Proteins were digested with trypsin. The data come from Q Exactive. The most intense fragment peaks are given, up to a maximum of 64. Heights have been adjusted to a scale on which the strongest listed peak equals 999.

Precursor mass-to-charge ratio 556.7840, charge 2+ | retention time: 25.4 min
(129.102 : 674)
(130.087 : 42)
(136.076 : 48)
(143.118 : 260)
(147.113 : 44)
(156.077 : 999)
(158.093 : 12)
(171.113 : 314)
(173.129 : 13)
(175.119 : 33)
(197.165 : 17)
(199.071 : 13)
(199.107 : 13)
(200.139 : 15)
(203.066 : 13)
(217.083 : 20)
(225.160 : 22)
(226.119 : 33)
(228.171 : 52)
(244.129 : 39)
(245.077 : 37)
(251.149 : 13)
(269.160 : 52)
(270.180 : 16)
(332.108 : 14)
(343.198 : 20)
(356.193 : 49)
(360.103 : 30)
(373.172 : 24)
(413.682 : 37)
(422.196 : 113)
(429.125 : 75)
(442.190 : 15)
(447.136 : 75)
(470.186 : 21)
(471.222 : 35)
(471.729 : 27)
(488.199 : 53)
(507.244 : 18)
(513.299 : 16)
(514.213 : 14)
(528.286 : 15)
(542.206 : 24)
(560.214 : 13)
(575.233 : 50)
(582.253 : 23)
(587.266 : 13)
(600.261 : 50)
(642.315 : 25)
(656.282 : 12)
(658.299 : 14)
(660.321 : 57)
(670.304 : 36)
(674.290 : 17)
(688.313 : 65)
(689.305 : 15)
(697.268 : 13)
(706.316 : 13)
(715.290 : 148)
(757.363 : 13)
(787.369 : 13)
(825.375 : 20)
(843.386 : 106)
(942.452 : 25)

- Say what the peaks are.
  156.077	y1+ +H
269.160	y2+ +I
356.193	y3+ +S
471.222	y4+ +D
600.261	y5+ +E
715.290	y6+ +D
843.386	y7+ +K
422.196	y7++
942.452	y8+ +V
471.729	y8++
507.244	y9++ +A
171.113	b2+ +VA
270.180	b3+ +V
513.299	b5+ +KD
757.363	b7+ +ED
251.149	y2-H2O+
582.253	y5-H2O+
697.268	y6-H2O+
825.375	y7-H2O+
413.682	y7-NH3++
143.118	a2+
203.066	int. DS
217.083	int. DE-CO
228.171	int. VK
244.129	int. KD
245.077	int. DE
332.108	int. EDS
343.198	int. VKD
360.103	int. DED
373.172	int. KDE
447.136	int. DEDS
488.199	int. KDED

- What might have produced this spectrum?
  {"VAVKDEDSIH": "99%"}

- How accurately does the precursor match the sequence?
  The theoretical value, m/z 556.7828, yields a relative error of +2.2 ppm.

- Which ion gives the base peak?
  m/z 156.077 is due to y1+, that is, the last residue (H), charge 1+.